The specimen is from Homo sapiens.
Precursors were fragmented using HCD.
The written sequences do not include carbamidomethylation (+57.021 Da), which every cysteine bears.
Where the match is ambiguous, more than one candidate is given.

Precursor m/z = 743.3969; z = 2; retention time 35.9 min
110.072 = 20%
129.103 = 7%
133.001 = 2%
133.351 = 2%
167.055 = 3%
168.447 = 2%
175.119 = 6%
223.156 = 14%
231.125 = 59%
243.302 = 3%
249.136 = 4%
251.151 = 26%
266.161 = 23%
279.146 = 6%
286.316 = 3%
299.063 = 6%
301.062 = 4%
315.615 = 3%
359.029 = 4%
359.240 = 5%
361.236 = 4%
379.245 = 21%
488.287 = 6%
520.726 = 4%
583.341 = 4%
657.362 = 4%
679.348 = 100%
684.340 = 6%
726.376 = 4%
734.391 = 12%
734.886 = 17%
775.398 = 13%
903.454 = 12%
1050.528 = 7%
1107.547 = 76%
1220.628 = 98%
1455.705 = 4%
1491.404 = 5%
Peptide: KHLGFQSAEEALR
Assignment confidence: near certain, 99%
PTMs: none | Chemical formula: C65H104N20O20 | From protein: Ketohexokinase (KHK, P50053) | Protein positions: 197-209 | Organism: Homo sapiens | Measured neutral mass: 1484.779 Da | Order taken from the database: S7-E9, A11-L12
Peak annotations:
imm(H) 110.072
y1 175.119
internal HL-28 223.156
b2-17 249.136
internal HL 251.151
b2 266.161
y3 359.240
b3-18 361.236
b3 379.245
y4 488.287
b5 583.341
y12^2+ 679.348
parent-18^2+ 734.391
parent-17^2+ 734.886
y7 775.398
y8 903.454
y9 1050.528
y10 1107.547
y11 1220.628